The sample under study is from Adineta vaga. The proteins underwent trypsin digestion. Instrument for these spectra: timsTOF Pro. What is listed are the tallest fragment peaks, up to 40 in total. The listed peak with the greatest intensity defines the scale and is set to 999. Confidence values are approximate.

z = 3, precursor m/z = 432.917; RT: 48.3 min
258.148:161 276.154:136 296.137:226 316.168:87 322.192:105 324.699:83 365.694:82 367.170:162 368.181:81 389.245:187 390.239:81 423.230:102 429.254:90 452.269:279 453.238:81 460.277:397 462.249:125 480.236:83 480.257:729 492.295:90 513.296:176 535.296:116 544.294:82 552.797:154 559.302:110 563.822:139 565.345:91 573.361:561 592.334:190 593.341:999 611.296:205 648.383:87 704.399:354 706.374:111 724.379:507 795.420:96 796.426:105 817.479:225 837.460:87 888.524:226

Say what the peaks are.
276.15 = y2+, 389.25 = y3+, 460.28 = y4+, 573.36 = y5+, 704.40 = y6+, 817.48 = y7+, 888.52 = y8+, 513.30 = y9++, 563.82 = y10++, 592.33 = y11++, 480.26 = b5+, 593.34 = b6+, 724.38 = b7+, 837.46 = b8+, 258.15 = y2-H2O+, 462.25 = b5-H2O+, 706.37 = b7-H2O+, 565.35 = a6+, 296.14 = int(GTH), 316.17 = int(ALM), 367.17 = int(GTHA), 429.25 = int(ALML)

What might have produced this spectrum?
LGTHALMLALEK
Estimated confidence: 0.99
Lower-ranked matches: n/a

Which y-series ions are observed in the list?
y2, y3, y4, y5, y6, y7, y8, y9, y10 and y11.

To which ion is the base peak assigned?
For m/z 593.341, the assignment is b6+: the first 6 residues (LGTHAL), charge 1+.

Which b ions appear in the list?
b5, b6, b7 and b8.